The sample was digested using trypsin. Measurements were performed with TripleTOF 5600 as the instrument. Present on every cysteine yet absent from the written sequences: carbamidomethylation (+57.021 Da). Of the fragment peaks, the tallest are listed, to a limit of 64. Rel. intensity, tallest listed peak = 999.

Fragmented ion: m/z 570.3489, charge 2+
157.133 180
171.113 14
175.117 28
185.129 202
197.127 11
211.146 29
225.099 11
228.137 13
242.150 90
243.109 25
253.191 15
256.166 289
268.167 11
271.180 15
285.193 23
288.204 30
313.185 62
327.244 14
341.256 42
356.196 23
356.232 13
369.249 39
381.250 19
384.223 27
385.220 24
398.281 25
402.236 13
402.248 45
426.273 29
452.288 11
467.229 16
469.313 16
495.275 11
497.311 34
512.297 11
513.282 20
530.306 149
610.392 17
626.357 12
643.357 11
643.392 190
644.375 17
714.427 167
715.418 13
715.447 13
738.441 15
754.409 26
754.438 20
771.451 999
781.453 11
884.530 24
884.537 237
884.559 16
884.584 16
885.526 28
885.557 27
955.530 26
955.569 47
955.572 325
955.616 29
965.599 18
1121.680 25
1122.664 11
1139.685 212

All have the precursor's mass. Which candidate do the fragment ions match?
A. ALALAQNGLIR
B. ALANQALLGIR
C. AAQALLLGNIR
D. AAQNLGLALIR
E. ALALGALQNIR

E: ALALGALQNIR. Matching the b and y ions to the spectrum gives 8 for A, 6 for B, 4 for C, 2 for D and 15 for E.

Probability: 0.99
Peak annotations:
175.117,y1
288.204,y2
402.248,y3
530.306,y4
643.392,y5
714.427,y6
771.451,y7
884.530,y8
955.569,y9
185.129,b2
256.166,b3
369.249,b4
426.273,b5
497.311,b6
610.392,b7
271.180,y2-NH3
385.220,y3-NH3
512.297,y4-H2O
513.282,y4-NH3
626.357,y5-NH3
157.133,a2
341.256,a4
469.313,a6
1139.685,precursor
171.113,int. LG
228.137,int. NI
242.150,int. LQ
243.109,int. QN
313.185,int. ALQ
356.196,int. LQN